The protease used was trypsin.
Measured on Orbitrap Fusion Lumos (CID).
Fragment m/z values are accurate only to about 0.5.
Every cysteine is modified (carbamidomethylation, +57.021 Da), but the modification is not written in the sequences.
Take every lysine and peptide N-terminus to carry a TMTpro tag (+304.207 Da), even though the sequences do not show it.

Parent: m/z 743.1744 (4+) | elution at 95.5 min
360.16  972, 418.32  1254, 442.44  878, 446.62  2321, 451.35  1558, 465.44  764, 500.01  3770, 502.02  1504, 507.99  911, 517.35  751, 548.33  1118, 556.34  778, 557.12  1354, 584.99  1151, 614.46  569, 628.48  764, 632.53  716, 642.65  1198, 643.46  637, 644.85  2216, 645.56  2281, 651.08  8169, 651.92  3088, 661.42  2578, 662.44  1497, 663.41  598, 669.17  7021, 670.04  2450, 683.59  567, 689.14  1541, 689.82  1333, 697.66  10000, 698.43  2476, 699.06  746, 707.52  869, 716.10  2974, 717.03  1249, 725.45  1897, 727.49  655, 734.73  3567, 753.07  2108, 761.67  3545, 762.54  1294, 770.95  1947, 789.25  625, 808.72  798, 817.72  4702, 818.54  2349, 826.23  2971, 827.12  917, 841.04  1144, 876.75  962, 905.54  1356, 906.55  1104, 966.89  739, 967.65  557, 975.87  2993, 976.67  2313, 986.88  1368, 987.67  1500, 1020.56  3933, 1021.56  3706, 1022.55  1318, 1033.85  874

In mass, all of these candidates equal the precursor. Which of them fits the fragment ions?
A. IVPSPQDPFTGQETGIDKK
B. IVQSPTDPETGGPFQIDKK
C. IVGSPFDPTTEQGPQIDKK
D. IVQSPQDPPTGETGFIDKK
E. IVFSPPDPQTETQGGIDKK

Candidate C.

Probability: 99%
Fragment annotation:
  451.35 y1
  442.44 y2^2
  500.01 y3^2
  669.17 y6^2
  697.66 y7^2
  761.67 y8^2
  826.23 y9^2
  876.75 y10^2
  584.99 y10^3
  975.87 y12^2
  651.08 y12^3
  418.32 b1
  517.35 b2
  661.42 b4
  905.54 b6
  1020.56 b7
  789.25 b12^2
  817.72 b13^2
  986.88 b16^2
  716.10 b11-H2O^2